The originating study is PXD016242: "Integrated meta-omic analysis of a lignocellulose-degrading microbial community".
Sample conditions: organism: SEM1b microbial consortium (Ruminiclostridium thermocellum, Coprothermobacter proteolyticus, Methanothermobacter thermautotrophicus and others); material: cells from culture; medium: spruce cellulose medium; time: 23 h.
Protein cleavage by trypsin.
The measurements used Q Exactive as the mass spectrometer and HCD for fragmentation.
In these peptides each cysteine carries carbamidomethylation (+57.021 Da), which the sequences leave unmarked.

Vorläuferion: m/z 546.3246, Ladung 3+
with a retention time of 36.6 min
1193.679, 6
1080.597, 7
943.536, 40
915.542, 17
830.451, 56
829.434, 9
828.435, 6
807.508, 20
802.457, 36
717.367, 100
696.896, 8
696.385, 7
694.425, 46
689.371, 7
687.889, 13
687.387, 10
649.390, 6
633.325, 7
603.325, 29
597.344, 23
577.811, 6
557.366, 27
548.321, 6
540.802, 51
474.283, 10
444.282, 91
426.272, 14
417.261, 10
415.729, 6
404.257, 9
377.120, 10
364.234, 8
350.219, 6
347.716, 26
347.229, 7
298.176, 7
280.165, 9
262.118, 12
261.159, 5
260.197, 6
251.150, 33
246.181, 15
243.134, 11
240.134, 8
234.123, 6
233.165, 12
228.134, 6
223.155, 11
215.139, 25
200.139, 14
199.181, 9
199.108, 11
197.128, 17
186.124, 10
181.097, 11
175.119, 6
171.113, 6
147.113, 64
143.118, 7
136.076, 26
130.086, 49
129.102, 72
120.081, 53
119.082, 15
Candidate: RFIGENIIHLPTVK
How sure: 99%
Modified residues: none
Formula: C76H125N21O19
Theoretical neutral mass: 1635.9461 Da
Bonds covered: 11 of 13
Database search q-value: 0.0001
Protein: Iron-sulfur cluster-binding protein (Cthe_1269, A3DEX2)
Location: 148-161
Neutral mass: 1635.952 Da
Peaks accounted for:
immonium F	120.08
y1-18	129.10
y1-17	130.09
int(IG-28)	143.12
y1	147.11
int(IG)	171.11
int(PT-18)	181.10
int(PT)	199.11
int(NI-28)	200.14
int(IH-28)	223.16
int(NI)	228.13
int(FI-28)	233.17
y2	246.18
int(IH)	251.15
int(FI)	261.16
int(PTV-18)	280.17
int(PTV)	298.18
y3	347.23
y6(2+)	347.72
int(IIH)	364.23
y7(2+)	404.26
b7(2+)	415.73
b3	417.26
y4-18	426.27
y4	444.28
b4	474.28
b9(2+)	540.80
y5	557.37
b10(2+)	597.34
b5	603.33
b12-18(2+)	687.39
b12-18(2+) 13C	687.89
a6	689.37
y6	694.43
b6	717.37
a7	802.46
y7	807.51
b7	830.45
a8	915.54
b8	943.54
b9	1080.60
b10	1193.68